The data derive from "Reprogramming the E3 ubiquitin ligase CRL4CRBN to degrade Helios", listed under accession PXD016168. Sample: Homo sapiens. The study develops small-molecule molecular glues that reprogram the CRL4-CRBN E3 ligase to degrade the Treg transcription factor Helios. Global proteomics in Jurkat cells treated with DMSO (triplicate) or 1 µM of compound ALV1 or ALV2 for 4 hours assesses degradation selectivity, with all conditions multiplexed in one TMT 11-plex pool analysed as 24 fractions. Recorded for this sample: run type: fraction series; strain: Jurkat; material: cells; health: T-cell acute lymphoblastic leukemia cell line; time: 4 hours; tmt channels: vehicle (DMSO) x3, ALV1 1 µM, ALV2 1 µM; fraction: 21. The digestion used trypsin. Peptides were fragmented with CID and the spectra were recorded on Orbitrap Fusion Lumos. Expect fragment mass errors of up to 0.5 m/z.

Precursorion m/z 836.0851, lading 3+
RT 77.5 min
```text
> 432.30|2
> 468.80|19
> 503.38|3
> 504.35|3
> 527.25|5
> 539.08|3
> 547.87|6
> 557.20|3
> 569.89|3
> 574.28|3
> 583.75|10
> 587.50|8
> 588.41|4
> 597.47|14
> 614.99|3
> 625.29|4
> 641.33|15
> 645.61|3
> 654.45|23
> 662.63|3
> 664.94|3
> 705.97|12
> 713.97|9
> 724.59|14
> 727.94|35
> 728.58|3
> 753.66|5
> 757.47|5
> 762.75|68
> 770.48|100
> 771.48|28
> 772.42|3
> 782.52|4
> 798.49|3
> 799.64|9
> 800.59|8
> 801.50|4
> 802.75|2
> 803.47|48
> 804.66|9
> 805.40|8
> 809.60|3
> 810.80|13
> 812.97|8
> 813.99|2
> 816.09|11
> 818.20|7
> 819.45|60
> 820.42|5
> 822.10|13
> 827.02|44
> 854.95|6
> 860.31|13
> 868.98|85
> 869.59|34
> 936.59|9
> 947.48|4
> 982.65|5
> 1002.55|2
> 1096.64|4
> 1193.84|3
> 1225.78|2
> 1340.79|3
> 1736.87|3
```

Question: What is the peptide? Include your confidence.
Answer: (tmt)-EEHQGENLDENLVPVAAAEGR
Assignment confidence: secure, 99%

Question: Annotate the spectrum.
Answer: 432.30 (y4) | 503.38 (y5) | 527.25 (b7++) | 574.28 (y6) | 583.75 (b8++) | 597.47 (a3) | 625.29 (b3) | 641.33 (b9++) | 705.97 (b10++) | 762.75 (b11++) | 770.48 (y8) | 771.48 (y8 isotope) | 782.52 (a5) | 819.45 (b12++) | 868.98 (b13++) | 869.59 (y9) | 982.65 (y10) | 1002.55 (b16++) | 1096.64 (y11) | 1225.78 (y12) | 1340.79 (y13) | 1736.87 (b13)